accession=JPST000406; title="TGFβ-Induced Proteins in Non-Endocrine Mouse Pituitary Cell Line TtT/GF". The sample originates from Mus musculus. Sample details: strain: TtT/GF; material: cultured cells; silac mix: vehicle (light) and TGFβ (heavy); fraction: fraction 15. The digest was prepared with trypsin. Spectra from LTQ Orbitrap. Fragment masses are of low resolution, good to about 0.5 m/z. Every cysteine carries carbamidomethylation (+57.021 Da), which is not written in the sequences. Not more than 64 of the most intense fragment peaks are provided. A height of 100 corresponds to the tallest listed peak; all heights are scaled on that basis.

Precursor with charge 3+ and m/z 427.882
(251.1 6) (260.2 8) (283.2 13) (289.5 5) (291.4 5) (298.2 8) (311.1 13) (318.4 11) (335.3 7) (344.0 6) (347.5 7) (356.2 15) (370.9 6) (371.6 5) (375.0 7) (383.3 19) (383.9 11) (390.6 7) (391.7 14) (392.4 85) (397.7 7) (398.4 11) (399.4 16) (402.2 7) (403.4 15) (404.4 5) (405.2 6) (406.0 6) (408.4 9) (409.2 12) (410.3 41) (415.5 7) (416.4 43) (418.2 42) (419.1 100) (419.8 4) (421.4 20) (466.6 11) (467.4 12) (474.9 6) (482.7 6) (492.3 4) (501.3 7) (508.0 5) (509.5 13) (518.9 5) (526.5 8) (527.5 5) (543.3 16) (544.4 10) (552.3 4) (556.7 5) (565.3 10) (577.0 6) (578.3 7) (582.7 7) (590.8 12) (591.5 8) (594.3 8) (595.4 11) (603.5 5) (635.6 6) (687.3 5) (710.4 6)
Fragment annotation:
298.2  y4^2
391.7  y6^2
399.4  b7-18^2
402.2  b3
408.4  b7^2
467.4  y3
509.5  y8^2
565.3  b9^2
590.8  y9^2
595.4  y4
687.3  b6
Sequence: TYHVGEQWQK[Label:13C(6)]
Confidence: very likely
Modifications: a heavy SILAC label on K10; Calculated monoisotopic mass: 1280.6245 Da; Share of listed intensity explained: 14%; Bond coverage: 7 of 9; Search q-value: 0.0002; Protein match: Fibronectin (Fn1, P11276); Organism: Mus musculus; Measured neutral mass: 1280.624 Da